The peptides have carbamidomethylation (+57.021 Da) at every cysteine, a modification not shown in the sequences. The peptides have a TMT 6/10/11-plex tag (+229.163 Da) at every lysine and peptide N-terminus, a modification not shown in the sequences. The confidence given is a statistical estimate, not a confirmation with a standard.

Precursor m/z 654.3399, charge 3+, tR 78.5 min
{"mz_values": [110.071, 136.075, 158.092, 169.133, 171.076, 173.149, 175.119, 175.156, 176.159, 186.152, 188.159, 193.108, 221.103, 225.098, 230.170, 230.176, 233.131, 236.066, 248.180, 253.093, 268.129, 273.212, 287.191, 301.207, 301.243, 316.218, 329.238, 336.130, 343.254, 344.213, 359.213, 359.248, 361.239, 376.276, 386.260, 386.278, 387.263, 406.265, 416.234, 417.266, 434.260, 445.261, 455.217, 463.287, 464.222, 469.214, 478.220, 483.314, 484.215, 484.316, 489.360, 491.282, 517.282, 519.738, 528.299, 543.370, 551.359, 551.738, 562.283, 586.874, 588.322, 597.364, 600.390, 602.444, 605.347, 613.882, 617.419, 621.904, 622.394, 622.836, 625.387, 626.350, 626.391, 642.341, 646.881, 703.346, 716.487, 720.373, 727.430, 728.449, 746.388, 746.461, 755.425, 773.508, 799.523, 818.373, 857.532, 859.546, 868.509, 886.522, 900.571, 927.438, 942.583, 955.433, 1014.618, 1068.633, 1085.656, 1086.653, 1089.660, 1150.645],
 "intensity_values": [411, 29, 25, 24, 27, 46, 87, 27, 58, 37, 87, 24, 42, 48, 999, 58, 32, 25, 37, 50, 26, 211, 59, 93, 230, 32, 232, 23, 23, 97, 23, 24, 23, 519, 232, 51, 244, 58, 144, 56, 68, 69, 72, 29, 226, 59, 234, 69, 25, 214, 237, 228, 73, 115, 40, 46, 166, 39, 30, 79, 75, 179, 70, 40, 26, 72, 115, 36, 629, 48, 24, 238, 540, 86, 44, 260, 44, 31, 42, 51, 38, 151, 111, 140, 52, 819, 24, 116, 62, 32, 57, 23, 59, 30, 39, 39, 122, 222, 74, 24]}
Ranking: {"ADTADDHM(ox)IEQIK": "99%"}
Calculated mass: 1959.9977 Da; Precursor mass error: +0.1 ppm; Matched intensity: 42%; Cleavages seen: 12 of 12; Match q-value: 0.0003
Marked peaks: [(110.071, "H immonium"), (230.170, "intact tag"), (273.212, "a(1)"), (301.207, "b(1)"), (359.248, "y(1)-NH3"), (376.276, "y(1)"), (416.234, "b(2)"), (469.214, "b(7)-H2O++"), (478.220, "b(7)++"), (489.360, "y(2)"), (517.282, "b(3)"), (551.738, "b(8)++"), (588.322, "b(4)"), (600.390, "y(3)-NH3"), (617.419, "y(3)"), (703.346, "b(5)"), (728.449, "y(4)-H2O"), (746.461, "y(4)"), (818.373, "b(6)"), (859.546, "y(5)"), (927.438, "a(7)"), (942.583, "y(6)-CH4SO"), (955.433, "b(7)")]

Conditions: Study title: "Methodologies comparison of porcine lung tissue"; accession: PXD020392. The biological source of the sample is Sus scrofa domesticus. The sample: material: lung tissue; tmt mix: control and hydrogen sulfide inhalation lung samples; fraction: fraction 4. enzyme=trypsin. Spectra were acquired by HCD fragmentation; the instrument was Orbitrap Fusion Lumos.